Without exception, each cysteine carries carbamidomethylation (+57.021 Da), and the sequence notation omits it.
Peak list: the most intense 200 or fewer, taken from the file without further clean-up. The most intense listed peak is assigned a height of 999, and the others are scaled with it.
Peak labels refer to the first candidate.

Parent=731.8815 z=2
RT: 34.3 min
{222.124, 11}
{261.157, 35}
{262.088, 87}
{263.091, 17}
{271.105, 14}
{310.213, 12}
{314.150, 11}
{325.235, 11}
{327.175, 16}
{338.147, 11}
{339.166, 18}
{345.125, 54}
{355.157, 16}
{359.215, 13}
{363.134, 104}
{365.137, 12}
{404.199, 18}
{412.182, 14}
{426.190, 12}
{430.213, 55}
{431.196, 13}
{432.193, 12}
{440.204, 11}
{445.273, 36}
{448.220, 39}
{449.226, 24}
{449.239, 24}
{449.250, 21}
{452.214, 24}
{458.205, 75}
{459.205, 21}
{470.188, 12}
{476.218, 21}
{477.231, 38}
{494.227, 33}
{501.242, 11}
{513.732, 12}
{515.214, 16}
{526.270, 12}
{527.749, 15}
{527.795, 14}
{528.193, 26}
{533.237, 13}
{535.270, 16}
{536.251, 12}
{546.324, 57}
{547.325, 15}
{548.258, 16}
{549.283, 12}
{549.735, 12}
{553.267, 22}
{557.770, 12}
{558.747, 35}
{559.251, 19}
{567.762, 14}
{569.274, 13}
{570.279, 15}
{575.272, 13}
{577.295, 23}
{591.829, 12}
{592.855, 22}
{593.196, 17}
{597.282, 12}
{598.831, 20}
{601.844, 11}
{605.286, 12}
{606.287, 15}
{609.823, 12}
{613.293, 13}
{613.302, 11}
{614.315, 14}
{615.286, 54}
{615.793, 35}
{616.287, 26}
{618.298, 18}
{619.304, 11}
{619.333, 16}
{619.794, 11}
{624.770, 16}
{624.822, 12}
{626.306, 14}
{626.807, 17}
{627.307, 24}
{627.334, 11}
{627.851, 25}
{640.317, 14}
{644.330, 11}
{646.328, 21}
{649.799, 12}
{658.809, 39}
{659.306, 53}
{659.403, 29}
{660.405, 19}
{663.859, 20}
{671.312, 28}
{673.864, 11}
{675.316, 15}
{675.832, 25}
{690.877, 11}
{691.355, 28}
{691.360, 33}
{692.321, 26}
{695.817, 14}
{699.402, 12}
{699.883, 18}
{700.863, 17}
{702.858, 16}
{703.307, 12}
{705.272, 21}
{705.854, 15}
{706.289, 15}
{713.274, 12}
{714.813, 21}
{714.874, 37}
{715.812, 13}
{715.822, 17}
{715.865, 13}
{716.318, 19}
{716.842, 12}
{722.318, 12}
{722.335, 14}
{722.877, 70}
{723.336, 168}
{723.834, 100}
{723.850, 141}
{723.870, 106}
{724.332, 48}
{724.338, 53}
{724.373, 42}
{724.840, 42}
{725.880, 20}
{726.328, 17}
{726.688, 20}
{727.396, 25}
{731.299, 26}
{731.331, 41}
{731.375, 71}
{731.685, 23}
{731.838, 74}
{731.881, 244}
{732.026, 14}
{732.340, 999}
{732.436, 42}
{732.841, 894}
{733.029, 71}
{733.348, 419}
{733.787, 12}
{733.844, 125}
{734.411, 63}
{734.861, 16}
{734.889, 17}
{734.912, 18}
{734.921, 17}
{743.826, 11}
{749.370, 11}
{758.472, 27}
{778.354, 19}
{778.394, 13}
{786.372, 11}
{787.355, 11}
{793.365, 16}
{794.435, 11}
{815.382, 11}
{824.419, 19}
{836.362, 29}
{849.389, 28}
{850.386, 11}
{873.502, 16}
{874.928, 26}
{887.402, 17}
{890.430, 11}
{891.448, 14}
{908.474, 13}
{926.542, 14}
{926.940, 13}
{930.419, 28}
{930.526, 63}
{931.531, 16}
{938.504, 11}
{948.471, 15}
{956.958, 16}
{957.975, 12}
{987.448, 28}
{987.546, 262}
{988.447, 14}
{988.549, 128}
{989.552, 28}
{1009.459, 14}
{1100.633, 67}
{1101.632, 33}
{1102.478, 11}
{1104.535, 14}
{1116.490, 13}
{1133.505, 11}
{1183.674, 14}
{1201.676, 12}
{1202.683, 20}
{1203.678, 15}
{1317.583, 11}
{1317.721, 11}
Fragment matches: 261.157 = y2+, 262.088 = b2+, 263.091 = b2+ isotope, 345.125 = b3-H2O+, 363.134 = b3+, 445.273 = y4+, 448.220 = a4+, 449.226 = a4+ isotope, 458.205 = b4-H2O+, 459.205 = b4-H2O+ isotope, 476.218 = b4+, 533.237 = b5+, 546.324 = y5+, 547.325 = y5+ isotope, 659.403 = y6+, 660.405 = y6+ isotope, 699.883 = p-CH4SO++, 722.877 = p-H2O++, 731.881 = p++, 758.472 = y7+, 873.502 = y8+, 930.526 = y9+, 931.531 = y9+ isotope, 987.546 = y10+, 988.549 = y10+ isotope, 989.552 = y10+ 2nd isotope, 1100.633 = y11+, 1101.632 = y11+ isotope, 1183.674 = y12-H2O+, 1201.676 = y12+
Peptide candidates:
1. M[Oxidation]NTIGGDVLTAINK - 0.99
Modified residues: oxidation on M1
Cleavages seen: 10 of 13
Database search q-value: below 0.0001
Observed mass: 1461.748 Da
Order taken from the database: M1-N2, A11-I12, N13-K14
Apparently also in the isolation window: FSIEGHTDNTGSAK (2+), giving 477.231 = b4+, 577.295 = y6+, 671.312 = b6+, 692.321 = y7+, 793.365 = y8+, 987.448 = y10+, 1102.478 = b10+, 1116.490 = y11+

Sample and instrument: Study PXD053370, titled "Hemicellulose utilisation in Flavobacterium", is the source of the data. The analysed material came from Flavobacterium sp. F52. Experimental condition: strain: DSM2064 (UW101); material: whole cells; medium: minimal A medium with xyloglucan. Cleaved with trypsin. Spectra were acquired on Orbitrap Fusion.